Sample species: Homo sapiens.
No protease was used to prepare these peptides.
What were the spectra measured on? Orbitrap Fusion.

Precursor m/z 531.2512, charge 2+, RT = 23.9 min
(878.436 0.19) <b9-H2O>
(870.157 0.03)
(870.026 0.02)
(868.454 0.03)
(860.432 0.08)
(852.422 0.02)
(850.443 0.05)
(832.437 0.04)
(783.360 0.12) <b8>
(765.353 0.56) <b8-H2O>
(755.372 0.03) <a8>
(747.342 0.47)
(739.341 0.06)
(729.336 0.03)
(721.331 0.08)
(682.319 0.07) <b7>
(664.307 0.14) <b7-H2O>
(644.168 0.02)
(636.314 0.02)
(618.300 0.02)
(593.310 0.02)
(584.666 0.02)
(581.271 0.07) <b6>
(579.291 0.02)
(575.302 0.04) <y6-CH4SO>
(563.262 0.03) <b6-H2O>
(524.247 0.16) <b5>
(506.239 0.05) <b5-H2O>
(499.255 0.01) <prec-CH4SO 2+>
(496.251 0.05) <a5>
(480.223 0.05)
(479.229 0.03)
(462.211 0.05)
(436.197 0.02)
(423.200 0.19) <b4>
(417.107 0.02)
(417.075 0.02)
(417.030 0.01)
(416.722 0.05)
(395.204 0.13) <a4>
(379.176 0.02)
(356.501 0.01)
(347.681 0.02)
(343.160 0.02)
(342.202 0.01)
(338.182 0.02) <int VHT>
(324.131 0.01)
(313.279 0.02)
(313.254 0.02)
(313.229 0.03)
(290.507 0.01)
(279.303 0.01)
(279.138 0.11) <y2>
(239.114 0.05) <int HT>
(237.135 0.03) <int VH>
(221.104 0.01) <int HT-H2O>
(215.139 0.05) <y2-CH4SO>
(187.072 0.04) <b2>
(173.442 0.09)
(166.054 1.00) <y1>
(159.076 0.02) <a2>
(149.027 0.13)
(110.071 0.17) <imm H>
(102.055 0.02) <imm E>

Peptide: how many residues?
10 residues long.

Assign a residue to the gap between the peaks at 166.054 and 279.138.
Observed 113.084, residue mass 113.084, matched to leucine or isoleucine (L/I).

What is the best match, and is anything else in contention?
GEVHTGTTIM(ox) (prob. 98%)

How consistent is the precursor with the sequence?
Expected m/z 531.2502; deviation +1.8 ppm.